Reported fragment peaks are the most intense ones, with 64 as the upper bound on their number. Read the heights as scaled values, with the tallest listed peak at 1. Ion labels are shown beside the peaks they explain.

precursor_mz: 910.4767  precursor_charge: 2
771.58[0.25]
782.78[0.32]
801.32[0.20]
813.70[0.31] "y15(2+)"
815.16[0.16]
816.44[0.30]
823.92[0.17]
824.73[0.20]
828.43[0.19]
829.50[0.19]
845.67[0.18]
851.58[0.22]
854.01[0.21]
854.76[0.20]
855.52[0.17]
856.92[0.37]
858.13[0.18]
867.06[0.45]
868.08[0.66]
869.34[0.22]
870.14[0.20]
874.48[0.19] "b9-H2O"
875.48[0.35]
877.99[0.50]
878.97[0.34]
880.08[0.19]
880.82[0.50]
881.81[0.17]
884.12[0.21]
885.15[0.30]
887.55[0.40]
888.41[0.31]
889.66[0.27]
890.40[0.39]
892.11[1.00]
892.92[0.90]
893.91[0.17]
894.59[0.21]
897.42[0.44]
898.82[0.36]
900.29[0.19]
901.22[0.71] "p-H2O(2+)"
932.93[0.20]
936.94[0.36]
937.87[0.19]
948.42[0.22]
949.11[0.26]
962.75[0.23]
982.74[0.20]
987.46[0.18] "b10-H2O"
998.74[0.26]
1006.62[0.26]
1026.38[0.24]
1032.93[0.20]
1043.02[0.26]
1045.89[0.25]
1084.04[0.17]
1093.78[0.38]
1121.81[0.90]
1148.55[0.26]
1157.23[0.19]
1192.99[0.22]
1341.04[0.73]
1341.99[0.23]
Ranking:
* GHDAVPNNSLALNTIQR, 90%
Modifications: none
Error: +2.8 ppm
Share of listed intensity explained: 7%
Neutral mass: 1818.939 Da
Residues the ladder does not order: G1-H2, D3-R17

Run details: The sample is from Selaginella moellendorffii. The sample: run type: fraction series; material: green tissue; extract: native protein extract, size exclusion chromatography; fraction: SEC fraction 04. enzyme=trypsin. The mass spectrometer was Orbitrap Fusion Lumos. Fragments were measured at unit resolution, so match them within 0.5 m/z.